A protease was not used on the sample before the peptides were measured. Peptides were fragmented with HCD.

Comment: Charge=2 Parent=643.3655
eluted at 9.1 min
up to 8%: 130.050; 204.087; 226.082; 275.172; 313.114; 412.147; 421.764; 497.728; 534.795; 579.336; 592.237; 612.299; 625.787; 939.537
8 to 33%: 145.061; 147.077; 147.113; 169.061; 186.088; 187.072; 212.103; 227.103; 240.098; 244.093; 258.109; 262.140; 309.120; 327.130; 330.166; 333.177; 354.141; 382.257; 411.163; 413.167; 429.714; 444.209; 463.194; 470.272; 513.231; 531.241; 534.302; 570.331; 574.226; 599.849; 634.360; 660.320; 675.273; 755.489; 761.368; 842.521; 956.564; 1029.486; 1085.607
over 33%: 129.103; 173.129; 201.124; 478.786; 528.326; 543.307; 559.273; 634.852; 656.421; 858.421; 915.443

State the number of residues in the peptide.
The peptide has 11 residues.

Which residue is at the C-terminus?
The residue is glutamine (Q).

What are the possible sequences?
SLENSVKPRKQ
Probability correct: 0.99
Other possibilities: none in contention

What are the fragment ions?
  130.050 y1-NH3
  147.077 y1
  173.129 a2
  201.124 b2
  226.082 internal-EN-H2O
  244.093 internal-EN
  275.172 y2
  330.166 b3
  382.257 internal-KPR
  421.764 y7++
  444.209 b4
  470.272 y8-NH3++
  478.786 y8++
  513.231 b5-H2O
  528.326 y4
  531.241 b5
  534.302 y9-H2O++
  534.795 y9-NH3++
  543.307 y9++
  570.331 b10++
  599.849 y10++
  612.299 b6-H2O
  634.360 precursor-H2O++
  634.852 precursor-NH3++
  656.421 y5
  755.489 y6
  842.521 y7
  939.537 y8-NH3
  956.564 y8
  1085.607 y9

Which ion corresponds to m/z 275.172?
The ion y2 gives the peak at m/z 275.172; it corresponds to the last 2 residues (KQ), charge 1+.

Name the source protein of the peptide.
Very long chain fatty acid elongase 5 (Elovl5, Q8BHI7), residues 286 to 296.

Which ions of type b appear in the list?
b2, b3, b4, b5 and b10.

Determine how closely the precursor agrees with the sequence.
m/z (calc) = 643.3648; error = +1.1 ppm.